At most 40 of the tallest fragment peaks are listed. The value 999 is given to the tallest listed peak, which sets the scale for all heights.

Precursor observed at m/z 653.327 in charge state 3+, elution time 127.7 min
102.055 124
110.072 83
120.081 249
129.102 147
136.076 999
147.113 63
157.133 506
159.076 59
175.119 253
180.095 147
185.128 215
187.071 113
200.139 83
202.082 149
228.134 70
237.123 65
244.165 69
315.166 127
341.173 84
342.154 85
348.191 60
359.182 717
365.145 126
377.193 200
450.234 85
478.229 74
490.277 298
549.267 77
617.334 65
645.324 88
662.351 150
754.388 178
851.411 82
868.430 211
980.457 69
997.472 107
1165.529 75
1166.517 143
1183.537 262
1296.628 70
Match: ALYSNILGEENTYLW(+15.99)R
Posterior probability: 0.90
Alternative assignments: none
Modified residues: oxidation on W15; Formula: C89H132N22O28; Calculated monoisotopic mass: 1956.9581 Da; Protein: Solute carrier family 25 member 3 (Slc25a3, Q8VEM8); Protein positions: 141-156; Observed mass: 1956.959 Da
What each peak is: 102.055 (imm E); 136.076 (imm Y); 157.133 (a2); 159.076 (int. GE-CO); 175.119 (y1); 185.128 (b2); 187.071 (int. GE); 200.139 (int. NI-CO); 202.082 (int. SN); 228.134 (int. NI); 315.166 (int. SNI); 348.191 (b3); 359.182 (y2-H2O); 365.145 (int. YSN); 377.193 (y2); 478.229 (int. LYSN); 490.277 (y3); 549.267 (b5); 645.324 (b6-NH3); 662.351 (b6); 754.388 (y5); 851.411 (y6-NH3); 868.430 (y6); 997.472 (y7); 1165.529 (y9-H2O); 1166.517 (y9-NH3); 1183.537 (y9); 1296.628 (y10)

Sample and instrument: The analysed material came from Mus musculus. Sample conditions: genotype: wild type; material: skeletal muscle; extract: integral membrane fraction (carbonate-extracted); time: adult. Digestion of the proteins employed trypsin.